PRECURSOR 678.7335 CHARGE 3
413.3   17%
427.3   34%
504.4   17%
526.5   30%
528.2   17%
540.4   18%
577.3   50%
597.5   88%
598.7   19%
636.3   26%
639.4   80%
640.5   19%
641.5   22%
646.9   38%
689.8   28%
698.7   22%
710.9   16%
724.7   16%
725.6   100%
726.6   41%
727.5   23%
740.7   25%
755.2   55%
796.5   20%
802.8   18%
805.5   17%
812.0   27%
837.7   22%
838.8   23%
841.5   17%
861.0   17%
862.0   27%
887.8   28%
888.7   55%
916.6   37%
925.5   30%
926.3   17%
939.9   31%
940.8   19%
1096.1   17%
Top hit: GQNLLLTNLQTIQGILER[Label:13C(6)15N(4)], very high, 99%
Modifications: a heavy SILAC label on R18 | Theoretical neutral mass: 2033.1509 Da | Error: +13.7 ppm | Share of listed intensity explained: 58% | Cleavages seen: 11 of 17
Interpreted peaks:
413.3   17% b4
427.3   34% y3
504.4   17% unassigned
526.5   30% b5
528.2   17% unassigned
540.4   18% y4
577.3   50% unassigned
597.5   88% y5
598.7   19% y5 iso1
636.3   26% unassigned
639.4   80% b6
640.5   19% b6 iso1
641.5   22% unassigned
646.9   38% unassigned
689.8   28% unassigned
698.7   22% y12^2+
710.9   16% unassigned
724.7   16% unassigned
725.6   100% y6
726.6   41% y6 iso1
727.5   23% unassigned
740.7   25% b7
755.2   55% y13^2+
796.5   20% unassigned
802.8   18% y14-18^2+
805.5   17% unassigned
812.0   27% y14^2+
837.7   22% unassigned
838.8   23% y7
841.5   17% unassigned
861.0   17% b16^2+
862.0   27% unassigned
887.8   28% unassigned
888.7   55% unassigned
916.6   37% unassigned
925.5   30% y16^2+ or b17^2+
926.3   17% unassigned
939.9   31% y8
940.8   19% y8 iso1
1096.1   17% unassigned

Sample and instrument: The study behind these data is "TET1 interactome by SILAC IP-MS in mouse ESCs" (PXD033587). Taxonomy: Mus musculus. Recorded for this sample: material: embryonic stem cells; silac mix: empty vector IP (light) vs Tet1 FLAG IP (heavy). Proteins were cut into peptides with trypsin. Tandem mass spectra were obtained on LTQ Orbitrap Velos by means of CID fragmentation. Fragments were measured at unit resolution, so match them within 0.5 m/z.